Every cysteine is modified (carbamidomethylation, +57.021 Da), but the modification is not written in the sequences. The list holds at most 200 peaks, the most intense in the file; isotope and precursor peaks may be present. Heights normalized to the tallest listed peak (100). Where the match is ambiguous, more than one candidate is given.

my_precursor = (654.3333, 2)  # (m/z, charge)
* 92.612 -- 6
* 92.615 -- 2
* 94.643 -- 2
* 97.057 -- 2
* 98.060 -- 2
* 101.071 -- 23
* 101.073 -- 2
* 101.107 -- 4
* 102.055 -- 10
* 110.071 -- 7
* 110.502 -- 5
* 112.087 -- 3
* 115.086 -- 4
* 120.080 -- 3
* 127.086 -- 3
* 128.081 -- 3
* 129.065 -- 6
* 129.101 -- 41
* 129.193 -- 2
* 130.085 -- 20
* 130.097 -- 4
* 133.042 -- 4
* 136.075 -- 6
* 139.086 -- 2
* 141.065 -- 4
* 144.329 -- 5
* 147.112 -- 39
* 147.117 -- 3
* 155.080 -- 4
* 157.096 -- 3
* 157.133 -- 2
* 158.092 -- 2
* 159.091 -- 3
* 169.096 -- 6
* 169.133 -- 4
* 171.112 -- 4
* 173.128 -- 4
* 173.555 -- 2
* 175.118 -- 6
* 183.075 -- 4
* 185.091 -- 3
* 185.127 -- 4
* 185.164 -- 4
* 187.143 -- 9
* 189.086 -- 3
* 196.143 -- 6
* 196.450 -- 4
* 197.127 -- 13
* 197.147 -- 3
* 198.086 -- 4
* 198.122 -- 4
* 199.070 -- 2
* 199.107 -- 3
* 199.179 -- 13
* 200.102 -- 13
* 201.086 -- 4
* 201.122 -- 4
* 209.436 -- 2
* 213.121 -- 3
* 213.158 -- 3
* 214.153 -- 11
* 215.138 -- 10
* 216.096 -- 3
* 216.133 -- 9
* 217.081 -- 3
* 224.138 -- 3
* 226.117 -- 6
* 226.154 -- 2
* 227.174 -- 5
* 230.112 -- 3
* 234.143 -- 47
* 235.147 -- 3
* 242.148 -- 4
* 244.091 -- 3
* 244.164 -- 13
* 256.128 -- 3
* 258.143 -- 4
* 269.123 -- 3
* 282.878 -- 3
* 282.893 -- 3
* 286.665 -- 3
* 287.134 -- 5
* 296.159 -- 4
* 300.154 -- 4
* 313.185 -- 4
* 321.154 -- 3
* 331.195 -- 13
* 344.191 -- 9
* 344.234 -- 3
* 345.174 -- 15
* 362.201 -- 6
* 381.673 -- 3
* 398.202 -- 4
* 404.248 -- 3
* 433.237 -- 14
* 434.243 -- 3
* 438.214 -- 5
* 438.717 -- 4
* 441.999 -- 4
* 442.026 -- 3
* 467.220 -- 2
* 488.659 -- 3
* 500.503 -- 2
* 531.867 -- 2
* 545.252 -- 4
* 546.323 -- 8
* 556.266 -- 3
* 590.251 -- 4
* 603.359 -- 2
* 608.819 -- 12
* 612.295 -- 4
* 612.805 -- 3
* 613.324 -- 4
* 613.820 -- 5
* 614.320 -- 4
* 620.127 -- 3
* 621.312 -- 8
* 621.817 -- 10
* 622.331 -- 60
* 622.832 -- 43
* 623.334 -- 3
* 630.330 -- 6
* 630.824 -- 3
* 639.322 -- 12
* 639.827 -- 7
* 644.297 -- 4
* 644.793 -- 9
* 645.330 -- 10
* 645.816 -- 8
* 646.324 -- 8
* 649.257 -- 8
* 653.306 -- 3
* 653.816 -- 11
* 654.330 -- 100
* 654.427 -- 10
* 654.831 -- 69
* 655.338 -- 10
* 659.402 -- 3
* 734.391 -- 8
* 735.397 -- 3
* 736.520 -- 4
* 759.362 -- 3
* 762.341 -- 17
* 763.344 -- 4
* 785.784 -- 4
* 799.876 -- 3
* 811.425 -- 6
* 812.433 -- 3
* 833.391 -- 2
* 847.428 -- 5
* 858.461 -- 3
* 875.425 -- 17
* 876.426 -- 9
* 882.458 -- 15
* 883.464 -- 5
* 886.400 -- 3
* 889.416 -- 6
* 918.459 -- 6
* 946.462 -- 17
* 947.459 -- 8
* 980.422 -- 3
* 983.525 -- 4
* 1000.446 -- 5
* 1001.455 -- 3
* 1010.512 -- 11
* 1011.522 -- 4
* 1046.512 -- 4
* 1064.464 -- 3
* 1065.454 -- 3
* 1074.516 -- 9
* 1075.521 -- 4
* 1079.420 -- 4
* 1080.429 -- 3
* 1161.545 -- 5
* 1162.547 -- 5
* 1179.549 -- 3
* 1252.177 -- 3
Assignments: y1 +K 147.112, y2 +S 234.143, y3 +Q 362.201, y4 +A 433.237, y5 +L 546.323, y6 +I 659.402, b5 649.257, b6 +I 762.341, b6 2+ 381.673, b7 +L 875.425, b7 2+ 438.214, b8 +A 946.462, b9 +Q 1074.516, b10 +S 1161.545, y1-H2O 129.101, y1-NH3 130.085, y2-H2O 216.133, y3-H2O 344.191, y3-NH3 345.174, b7-CH4SO 811.425, b8-CH4SO 882.458, a7 847.428, a8 918.459, precursor-CH4SO 2+ 622.331, precursor-H2O 2+ 645.330, precursor-NH3 2+ 645.816, precursor 2+ 654.330, internal AQS-H2O 269.123, internal AQS 287.134, internal LAQ 313.185, imm(Q) 101.071, imm(K) 101.107, imm(E) 102.055, imm(R-NH3) 112.087, y2 M+1 235.147, y4 M+1 434.243, b7 2+ M+1 438.717, precursor-CH4SO 2+ M+1 622.832, precursor-CH4SO 2+ M+2 623.334, precursor-NH3 2+ M+1 646.324, precursor 2+ M+1 654.831, precursor 2+ M+2 655.338, b6 M+1 763.344, b7-CH4SO M+1 812.433, b7 M+1 876.426, b8-CH4SO M+1 883.464, b8 M+1 947.459, b9 M+1 1075.521, b10 M+1 1162.547
Ranking:
1. M[Oxidation]SREEILAQSK, 0.99
Formula: C53H94N16O20S
Mass error: -2.3 ppm
Matched intensity: 56%
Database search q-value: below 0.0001
Protein: Myosin-9 (MYH9, A0A671YF00)
Order not shown by the fragments: M1-E5

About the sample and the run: Sample species: Sparus aurata. Experimental condition: material: skin mucus; treatment: repeated net-handling. The proteins underwent trypsin digestion. Tandem mass spectra were obtained on Q Exactive.